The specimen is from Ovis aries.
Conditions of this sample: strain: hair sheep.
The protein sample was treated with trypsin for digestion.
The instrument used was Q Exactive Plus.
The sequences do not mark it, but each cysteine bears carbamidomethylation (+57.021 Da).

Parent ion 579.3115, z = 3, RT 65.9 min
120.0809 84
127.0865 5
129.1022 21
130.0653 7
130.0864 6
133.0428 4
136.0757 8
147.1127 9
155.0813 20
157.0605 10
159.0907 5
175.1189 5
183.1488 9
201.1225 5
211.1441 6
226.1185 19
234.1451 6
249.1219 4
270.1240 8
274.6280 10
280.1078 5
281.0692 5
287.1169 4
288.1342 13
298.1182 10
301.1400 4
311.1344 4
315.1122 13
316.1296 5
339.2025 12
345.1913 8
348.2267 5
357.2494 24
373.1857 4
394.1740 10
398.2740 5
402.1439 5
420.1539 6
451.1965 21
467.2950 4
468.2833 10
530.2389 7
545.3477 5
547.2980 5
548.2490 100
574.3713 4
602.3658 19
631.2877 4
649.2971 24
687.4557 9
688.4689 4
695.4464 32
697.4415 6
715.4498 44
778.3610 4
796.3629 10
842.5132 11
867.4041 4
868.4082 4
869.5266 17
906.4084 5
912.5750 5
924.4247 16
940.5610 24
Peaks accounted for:
147.1127 → y1+
234.1451 → y2+
394.1740 → y3+
451.1965 → y4+
548.2490 → y5+
274.6280 → y5++
649.2971 → y6+
796.3629 → y7+
867.4041 → y8+
924.4247 → y9+
398.2740 → b4+
545.3477 → b5+
602.3658 → b6+
715.4498 → b7+
869.5266 → b9+
940.5610 → b10+
129.1022 → y1-H2O+
130.0864 → y1-NH3+
530.2389 → y5-H2O+
631.2877 → y6-H2O+
778.3610 → y7-H2O+
906.4084 → y9-H2O+
697.4415 → b7-H2O+
574.3713 → a6+
687.4557 → a7+
127.0865 → internal PG-CO
155.0813 → internal PG
183.1488 → internal LP-CO
211.1441 → internal LP
226.1185 → internal PGA
249.1219 → internal FT
315.1122 → internal PGC
339.2025 → internal LPGA
373.1857 → internal PGAF
402.1439 → internal PGCS
120.0809 → imm F
133.0428 → imm C(cam)
868.4082 → y8+ M+1
Rank 1: KGVLFGLPGAFTPGCSK - near certain, 99%
Mods: only the fixed ones
Bond coverage: 13 of 16
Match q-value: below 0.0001
Measured neutral mass: 1734.913 Da
Stretches of unproven order: K1-L4